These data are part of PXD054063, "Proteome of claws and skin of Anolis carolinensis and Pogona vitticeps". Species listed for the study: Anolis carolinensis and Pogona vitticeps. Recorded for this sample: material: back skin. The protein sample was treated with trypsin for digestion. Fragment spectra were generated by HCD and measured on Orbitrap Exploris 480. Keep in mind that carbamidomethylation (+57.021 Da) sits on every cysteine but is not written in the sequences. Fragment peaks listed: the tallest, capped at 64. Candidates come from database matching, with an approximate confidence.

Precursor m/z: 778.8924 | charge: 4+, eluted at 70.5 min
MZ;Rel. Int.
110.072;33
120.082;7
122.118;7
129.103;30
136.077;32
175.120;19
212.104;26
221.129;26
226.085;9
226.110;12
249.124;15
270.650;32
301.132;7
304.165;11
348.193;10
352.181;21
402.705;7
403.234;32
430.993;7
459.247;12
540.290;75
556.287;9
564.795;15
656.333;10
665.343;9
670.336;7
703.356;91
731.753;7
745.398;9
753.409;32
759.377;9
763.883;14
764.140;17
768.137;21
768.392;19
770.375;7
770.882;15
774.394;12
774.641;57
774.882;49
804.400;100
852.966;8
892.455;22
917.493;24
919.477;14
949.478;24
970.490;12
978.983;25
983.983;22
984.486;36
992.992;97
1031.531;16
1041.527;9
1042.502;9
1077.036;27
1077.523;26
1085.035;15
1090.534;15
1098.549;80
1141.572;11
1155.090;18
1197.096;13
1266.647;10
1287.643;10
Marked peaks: {"110.07": "immonium H", "120.08": "immonium F", "136.08": "immonium Y", "175.12": "y1", "212.10": "int. PN", "221.13": "a2", "249.12": "b2", "270.65": "y4²⁺", "301.13": "int. YH", "304.17": "y2", "348.19": "b3", "352.18": "y5²⁺", "402.71": "y6²⁺", "403.23": "y3", "459.25": "y7²⁺", "540.29": "y4", "556.29": "y9-NH3²⁺", "564.80": "y9²⁺", "656.33": "y12-H2O²⁺", "665.34": "y12²⁺", "703.36": "y5", "753.41": "b11²⁺", "774.39": "precursor-H2O⁴⁺", "774.64": "precursor-NH3⁴⁺", "804.40": "y6", "892.46": "b13²⁺", "917.49": "y7", "949.48": "b15²⁺", "983.98": "b16-H2O²⁺", "984.49": "b16-NH3²⁺", "992.99": "b16²⁺", "1031.53": "y8", "1041.53": "b17²⁺", "1098.55": "b18²⁺", "1155.09": "b19²⁺", "1197.10": "b20-NH3²⁺"}
Putative peptide: TFVYLK[+43.0058]WRRPDYDGGSPNLTYHVER
Posterior probability: 85%
Also possible: something unlisted [15%]
Modified residues: carbamylation on K6
Theoretical neutral mass: 3111.5315 Da
Matched intensity: 72%
Cleavages seen: 14 of 24
Taxon: Pogona vitticeps
Neutral mass: 3111.540 Da